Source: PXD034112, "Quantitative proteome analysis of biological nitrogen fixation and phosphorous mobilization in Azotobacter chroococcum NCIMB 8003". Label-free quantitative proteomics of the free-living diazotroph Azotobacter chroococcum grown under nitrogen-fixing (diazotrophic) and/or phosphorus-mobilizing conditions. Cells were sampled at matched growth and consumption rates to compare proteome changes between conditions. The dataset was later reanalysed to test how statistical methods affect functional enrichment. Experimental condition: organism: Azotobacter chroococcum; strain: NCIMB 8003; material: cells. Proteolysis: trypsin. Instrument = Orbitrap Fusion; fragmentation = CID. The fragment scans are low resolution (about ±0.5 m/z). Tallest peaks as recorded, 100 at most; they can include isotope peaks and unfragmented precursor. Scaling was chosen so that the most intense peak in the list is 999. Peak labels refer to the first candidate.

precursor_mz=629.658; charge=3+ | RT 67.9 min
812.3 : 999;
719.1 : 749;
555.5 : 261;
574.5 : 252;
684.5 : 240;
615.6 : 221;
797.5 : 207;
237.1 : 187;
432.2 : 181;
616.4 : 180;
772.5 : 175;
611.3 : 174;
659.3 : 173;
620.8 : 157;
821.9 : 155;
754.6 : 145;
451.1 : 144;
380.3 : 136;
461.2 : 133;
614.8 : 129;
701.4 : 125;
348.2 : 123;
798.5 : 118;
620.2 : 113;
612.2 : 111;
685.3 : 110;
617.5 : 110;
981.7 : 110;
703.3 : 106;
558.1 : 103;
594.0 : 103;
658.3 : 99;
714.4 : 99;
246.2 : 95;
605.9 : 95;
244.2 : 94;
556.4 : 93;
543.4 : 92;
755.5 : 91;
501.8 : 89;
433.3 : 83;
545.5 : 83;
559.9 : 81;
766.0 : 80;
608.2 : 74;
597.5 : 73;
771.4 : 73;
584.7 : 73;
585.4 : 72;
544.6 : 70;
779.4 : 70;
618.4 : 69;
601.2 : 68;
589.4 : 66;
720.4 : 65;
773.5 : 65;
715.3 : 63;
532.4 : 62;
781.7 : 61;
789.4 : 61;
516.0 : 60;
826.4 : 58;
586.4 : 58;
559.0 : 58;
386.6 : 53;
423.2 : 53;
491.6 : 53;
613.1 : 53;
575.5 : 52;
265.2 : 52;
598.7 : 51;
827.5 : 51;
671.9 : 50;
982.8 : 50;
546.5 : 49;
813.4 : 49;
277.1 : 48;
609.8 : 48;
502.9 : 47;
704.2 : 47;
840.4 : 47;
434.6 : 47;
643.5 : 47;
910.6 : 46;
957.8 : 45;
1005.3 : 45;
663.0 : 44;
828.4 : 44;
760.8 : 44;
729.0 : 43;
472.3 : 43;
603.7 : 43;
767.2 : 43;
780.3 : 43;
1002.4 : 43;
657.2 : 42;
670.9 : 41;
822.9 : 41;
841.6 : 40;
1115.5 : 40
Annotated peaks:
y2: 246.2
y4: 432.2
y5: 545.5
y6: 659.3
y7: 772.5
y9++: 532.4
y12++: 719.1
y13++: 754.6
y14++: 812.3
b2: 265.2
b3: 380.3
b4: 451.1
b9: 1115.5
b10++: 614.8
b11++: 671.9
b10-H2O++: 605.9
a2: 237.1
y7 13C: 773.5
Candidates:
#1 TYDAPFEKYLNLADAR - near certain, 99%
Elemental formula: C86H127N21O27
Calculated mass: 1885.9210 Da
Backbone bonds with an ion: 9 of 15
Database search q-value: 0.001